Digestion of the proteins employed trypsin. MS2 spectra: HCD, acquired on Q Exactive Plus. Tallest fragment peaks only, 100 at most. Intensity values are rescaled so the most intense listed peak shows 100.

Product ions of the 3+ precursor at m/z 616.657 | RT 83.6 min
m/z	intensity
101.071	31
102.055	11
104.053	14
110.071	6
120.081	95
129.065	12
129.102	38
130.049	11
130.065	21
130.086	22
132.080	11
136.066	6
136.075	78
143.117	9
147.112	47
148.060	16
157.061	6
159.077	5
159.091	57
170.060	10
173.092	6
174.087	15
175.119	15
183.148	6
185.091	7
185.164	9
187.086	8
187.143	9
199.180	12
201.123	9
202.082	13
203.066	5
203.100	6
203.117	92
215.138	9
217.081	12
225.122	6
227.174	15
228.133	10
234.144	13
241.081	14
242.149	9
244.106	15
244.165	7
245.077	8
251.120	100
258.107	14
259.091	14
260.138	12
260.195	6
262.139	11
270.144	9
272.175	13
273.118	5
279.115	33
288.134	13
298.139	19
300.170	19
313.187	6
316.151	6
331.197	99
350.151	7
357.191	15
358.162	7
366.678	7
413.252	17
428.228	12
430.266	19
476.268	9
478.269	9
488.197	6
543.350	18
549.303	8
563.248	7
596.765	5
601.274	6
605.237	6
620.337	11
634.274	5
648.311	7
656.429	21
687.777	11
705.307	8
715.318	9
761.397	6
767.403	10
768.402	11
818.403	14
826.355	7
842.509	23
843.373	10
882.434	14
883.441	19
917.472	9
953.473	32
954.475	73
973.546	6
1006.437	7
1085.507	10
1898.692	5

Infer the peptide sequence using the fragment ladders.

Since the precursor at m/z 616.657 has charge 3+, its neutral mass is 1846.949 Da.

Start at 19.018 (water plus a proton) and follow the y series from the C-terminus:
y1 147.112: +128.094 = K
y2 234.144: +87.032 = S
y3 331.197: +97.053 = P
y4 430.266: +99.069 = V
y5 543.350: +113.084 = L/I
y6 656.429: +113.079 = L/I
y7 842.509: +186.080 = W
Mass difference, last y ion to MH+: 1005.45 = residues left unassigned

b series from the N-terminal end, starting value H+ (1.007):
b2 245.077: +244.070 = perhaps D + E, or M(+15.99) + P (order unknown)
b4 488.197: +243.120 = perhaps D + K, or G + W, or R + S (order unknown)
b5 601.274: +113.077 = L/I
b6 715.318: +114.044 = N
b7 843.373: +128.055 = Q
b8 1006.437: +163.064 = Y

Combined: {244.070}{243.120}LNQYWLLVPSK. These steps give only the mass of each gap. L stands for leucine or isoleucine, which have the same mass.

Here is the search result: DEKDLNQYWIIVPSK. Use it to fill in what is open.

Gap 244.070 -> DE (244.070)
Gap 243.120 -> KD (243.122)
Whole peptide: calculated 1846.947 Da, measured 1846.949.

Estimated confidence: secure, 99%
Fragment matches:
147.112,y1
234.144,y2
331.197,y3
430.266,y4
543.350,y5
272.175,y5++
656.429,y6
842.509,y7
245.077,b2
187.086,b3++
488.197,b4
601.274,b5
715.318,b6
358.162,b6++
843.373,b7
1006.437,b8
596.765,b9++
129.102,y1-H2O
130.086,y1-NH3
313.187,y3-H2O
413.252,y7-NH3++
826.355,b7-NH3
217.081,a2
101.071,imm. Q
102.055,imm. E
136.075,imm. Y
159.091,imm. W